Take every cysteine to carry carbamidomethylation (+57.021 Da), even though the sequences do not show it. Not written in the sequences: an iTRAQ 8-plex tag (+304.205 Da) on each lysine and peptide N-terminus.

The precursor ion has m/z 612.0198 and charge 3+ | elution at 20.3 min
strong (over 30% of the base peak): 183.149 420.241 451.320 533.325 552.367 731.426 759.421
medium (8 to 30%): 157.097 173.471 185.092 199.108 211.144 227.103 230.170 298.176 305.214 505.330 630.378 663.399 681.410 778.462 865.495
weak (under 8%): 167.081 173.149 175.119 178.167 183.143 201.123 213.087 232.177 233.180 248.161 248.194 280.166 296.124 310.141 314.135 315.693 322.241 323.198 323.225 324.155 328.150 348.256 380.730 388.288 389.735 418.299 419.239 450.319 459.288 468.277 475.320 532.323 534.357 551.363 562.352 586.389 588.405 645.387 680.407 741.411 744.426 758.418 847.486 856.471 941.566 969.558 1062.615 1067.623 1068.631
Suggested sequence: DLPEPISPETK (high)
Elemental formula: C68[13C]14H136N18[15N]2O26
Precursor mass error: +1.7 ppm
Intensity explained: 89%
Bond coverage: 10 of 10
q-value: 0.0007
From protein: Myosin tail region-interacting protein MTI1 (BBC1, P47068)
Species: Saccharomyces cerevisiae
Order not shown by the fragments: none
Peaks accounted for: 157.097 is internal SP-CO, 167.081 is internal SP-H2O, 183.149 is internal LP-CO, 185.092 is internal SP, 199.108 is internal PE-CO, 201.123 is internal IS, 211.144 is internal LP, 227.103 is internal PE, 280.166 is internal PIS-H2O, 296.124 is internal SPE-H2O, 298.176 is internal PIS, 305.214 is whole tag, 310.141 is internal PET-H2O, 314.135 is internal SPE, 324.155 is internal PEP, 328.150 is internal PET, 380.730 is y4-H2O++, 389.735 is y4++, 420.241 is b1, 451.320 is y1, 505.330 is a2, 533.325 is b2, 534.357 is y2-H2O, 552.367 is y2, 630.378 is b3, 663.399 is y3-H2O, 681.410 is y3, 731.426 is a4, 741.411 is b4-H2O, 759.421 is b4, 778.462 is y4, 847.486 is y5-H2O, 856.471 is b5, 865.495 is y5, 941.566 is a6, 969.558 is b6

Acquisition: The sample material stems from Saccharomyces cerevisiae. Yeast digests labelled with TMTpro following the SL-TMT protocol; analysed on Orbitrap Fusion/Fusion Lumos by real-time search SPS-MS3 or high-resolution MS2. Enzyme: trypsin. Fragmentation by HCD.